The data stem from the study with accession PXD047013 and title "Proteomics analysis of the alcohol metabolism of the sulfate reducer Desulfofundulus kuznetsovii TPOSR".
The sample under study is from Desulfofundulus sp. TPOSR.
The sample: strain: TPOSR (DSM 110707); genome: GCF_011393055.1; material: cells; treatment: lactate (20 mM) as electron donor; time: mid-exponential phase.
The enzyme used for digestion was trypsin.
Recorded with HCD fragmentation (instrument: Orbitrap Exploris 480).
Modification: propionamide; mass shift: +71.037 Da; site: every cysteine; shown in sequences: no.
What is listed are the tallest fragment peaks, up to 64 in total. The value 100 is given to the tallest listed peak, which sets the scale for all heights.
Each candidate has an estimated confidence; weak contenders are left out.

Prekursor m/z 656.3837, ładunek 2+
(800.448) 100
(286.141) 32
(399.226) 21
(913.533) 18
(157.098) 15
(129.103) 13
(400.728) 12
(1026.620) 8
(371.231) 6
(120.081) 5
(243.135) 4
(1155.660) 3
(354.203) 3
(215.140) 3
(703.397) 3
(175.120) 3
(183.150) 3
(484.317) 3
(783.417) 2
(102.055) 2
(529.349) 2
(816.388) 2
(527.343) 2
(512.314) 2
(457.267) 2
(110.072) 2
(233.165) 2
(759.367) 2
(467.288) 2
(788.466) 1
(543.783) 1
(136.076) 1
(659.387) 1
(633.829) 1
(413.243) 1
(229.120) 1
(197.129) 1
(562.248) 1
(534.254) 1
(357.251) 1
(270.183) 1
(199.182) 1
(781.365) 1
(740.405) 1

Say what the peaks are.
175.120: y1, 529.349: y5, 703.397: y6, 800.448: y7, 400.728: y7++, 913.533: y8, 457.267: y8++, 1026.620: y9, 1155.660: y10, 157.098: b2, 286.141: b3, 399.226: b4, 512.314: b5, 783.417: b7, 129.103: a2, 371.231: a4, 484.317: a5, 215.140: internal EI-CO, 229.120: internal VE, 243.135: internal EI, 102.055: immonium E

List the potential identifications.
GVEIIPCAGLLR
ID confidence: probable

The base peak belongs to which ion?
At m/z 800.448 the ion is y7, which denotes the last 7 residues (PCAGLLR), charge 1+.